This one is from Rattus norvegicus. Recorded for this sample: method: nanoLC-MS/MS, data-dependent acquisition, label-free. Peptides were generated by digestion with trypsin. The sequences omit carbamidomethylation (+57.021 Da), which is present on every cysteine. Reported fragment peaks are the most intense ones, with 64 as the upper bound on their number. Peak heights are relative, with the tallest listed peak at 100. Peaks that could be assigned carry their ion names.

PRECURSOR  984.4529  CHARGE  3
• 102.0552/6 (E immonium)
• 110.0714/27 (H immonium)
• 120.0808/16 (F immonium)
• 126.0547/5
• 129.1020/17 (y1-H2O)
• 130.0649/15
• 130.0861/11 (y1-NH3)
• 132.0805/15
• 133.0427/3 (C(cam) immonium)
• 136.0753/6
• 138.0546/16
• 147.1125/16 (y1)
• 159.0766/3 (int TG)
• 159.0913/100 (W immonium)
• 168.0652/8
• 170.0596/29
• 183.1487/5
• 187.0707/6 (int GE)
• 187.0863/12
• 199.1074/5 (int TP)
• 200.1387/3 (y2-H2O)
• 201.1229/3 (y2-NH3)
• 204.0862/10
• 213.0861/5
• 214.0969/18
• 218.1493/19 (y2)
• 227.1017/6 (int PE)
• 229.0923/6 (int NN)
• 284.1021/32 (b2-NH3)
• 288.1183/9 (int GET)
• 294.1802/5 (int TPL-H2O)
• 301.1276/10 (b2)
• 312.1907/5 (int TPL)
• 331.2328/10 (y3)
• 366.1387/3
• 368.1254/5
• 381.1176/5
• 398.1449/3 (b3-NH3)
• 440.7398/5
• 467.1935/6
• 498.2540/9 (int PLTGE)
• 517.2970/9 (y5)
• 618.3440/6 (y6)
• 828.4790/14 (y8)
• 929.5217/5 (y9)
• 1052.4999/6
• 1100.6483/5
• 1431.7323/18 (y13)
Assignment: WNNGETFTCTATHPEFETPLTGEIAK 0.90
Modifications: only the fixed ones
Chemical formula: C130H191N33O44S
Intensity explained: 68%
Cleavages seen: 9 of 25
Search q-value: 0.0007
Residues the ladder does not order: W1-N2, N3-H13, P14-E17, P19-L20, G22-E23